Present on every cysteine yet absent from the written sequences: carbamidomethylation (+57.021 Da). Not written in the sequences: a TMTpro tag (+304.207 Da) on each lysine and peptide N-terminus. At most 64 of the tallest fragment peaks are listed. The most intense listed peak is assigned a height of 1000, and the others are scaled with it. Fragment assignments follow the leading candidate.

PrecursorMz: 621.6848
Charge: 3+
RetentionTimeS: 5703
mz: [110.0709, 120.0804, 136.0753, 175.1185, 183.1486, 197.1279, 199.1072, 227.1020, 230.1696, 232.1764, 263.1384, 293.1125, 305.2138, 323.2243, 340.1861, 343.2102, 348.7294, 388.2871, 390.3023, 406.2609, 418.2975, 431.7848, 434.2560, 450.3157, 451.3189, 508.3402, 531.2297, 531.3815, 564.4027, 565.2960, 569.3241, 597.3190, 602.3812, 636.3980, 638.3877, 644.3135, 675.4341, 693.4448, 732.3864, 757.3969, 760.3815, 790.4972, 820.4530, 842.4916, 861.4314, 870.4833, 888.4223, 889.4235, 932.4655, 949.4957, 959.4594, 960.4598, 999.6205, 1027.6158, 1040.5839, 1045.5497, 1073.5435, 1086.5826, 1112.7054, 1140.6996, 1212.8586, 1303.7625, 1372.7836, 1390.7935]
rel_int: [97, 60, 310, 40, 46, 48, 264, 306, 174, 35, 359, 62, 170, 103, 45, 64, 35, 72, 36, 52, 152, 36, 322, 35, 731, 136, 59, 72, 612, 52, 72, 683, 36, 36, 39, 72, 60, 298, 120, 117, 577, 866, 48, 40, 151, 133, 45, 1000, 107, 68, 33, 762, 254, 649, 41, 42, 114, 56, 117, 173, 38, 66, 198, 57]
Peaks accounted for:
y1	451.3189
y2	564.4027
y3	693.4448
y4	790.4972
b1	434.2560
b2	597.3190
b3	760.3815
b4	889.4235
b5	960.4598
b6	1073.5435
y3-H2O	675.4341
a1	406.2609
a2	569.3241
a3	732.3864
a4	861.4314
a5	932.4655
a6	1045.5497
internal-PE-CO	199.1072
internal-PE	227.1020
internal-YE	293.1125
internal-LPE	340.1861
immonium Y	136.0753
intact tag	305.2138
Top candidate: EYYEALPELK
Confidence: 0.99
Formula: C75[13C]14H137N13[15N]4O25 | Monoisotopic mass: 1862.0323 Da | Intensity explained: 66% | Cleavages seen: 9 of 9 | Taxon: Mus musculus | Residues whose order the peaks leave open: none

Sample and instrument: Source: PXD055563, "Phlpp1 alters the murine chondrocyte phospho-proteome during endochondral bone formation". Sample organism: Mus musculus. Experimental condition: material: chondrocytes; extract: total protein (unenriched); fraction: 11. Enzymatic digestion was performed using trypsin. Measurements were performed with Orbitrap Fusion Lumos as the instrument.